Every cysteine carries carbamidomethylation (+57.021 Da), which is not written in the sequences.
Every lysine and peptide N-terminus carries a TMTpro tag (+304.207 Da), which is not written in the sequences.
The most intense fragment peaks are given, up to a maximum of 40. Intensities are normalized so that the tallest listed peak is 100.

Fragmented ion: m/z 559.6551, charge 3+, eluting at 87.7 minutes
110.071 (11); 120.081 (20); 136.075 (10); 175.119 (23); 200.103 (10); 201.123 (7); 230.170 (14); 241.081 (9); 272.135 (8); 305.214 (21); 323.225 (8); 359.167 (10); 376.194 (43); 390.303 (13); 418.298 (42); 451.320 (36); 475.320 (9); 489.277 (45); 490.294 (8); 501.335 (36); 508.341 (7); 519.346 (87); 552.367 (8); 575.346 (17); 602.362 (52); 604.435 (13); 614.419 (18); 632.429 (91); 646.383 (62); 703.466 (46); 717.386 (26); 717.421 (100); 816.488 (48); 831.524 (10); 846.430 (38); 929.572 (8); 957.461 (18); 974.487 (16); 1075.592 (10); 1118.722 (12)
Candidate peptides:
- LTLAQEDLISNR (99%)
Theoretical neutral mass: 1675.9429 Da
Precursor error: +0.3 ppm
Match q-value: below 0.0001
Species: Mus musculus
Fragment annotation:
110.071 (11) none; 120.081 (20) none; 136.075 (10) none; 175.119 (23) y1; 200.103 (10) int(AQ); 201.123 (7) int(IS); 230.170 (14) none; 241.081 (9) none; 272.135 (8) y2-NH3; 305.214 (21) tag ion; 323.225 (8) none; 359.167 (10) y3-NH3; 376.194 (43) y3; 390.303 (13) a1; 418.298 (42) b1; 451.320 (36) none; 475.320 (9) none; 489.277 (45) y4; 490.294 (8) none; 501.335 (36) b2-H2O; 508.341 (7) none; 519.346 (87) b2; 552.367 (8) none; 575.346 (17) none; 602.362 (52) y5; 604.435 (13) a3; 614.419 (18) b3-H2O; 632.429 (91) b3; 646.383 (62) none; 703.466 (46) b4; 717.386 (26) y6; 717.421 (100) none; 816.488 (48) none; 831.524 (10) b5; 846.430 (38) y7; 929.572 (8) none; 957.461 (18) y8-NH3; 974.487 (16) y8; 1075.592 (10) b7; 1118.722 (12) none

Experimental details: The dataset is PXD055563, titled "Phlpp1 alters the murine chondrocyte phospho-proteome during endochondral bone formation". The sample is from Mus musculus. The sample: material: chondrocytes; extract: total protein (unenriched); fraction: 05. Digestion enzyme: trypsin. These spectra were measured on Orbitrap Fusion Lumos.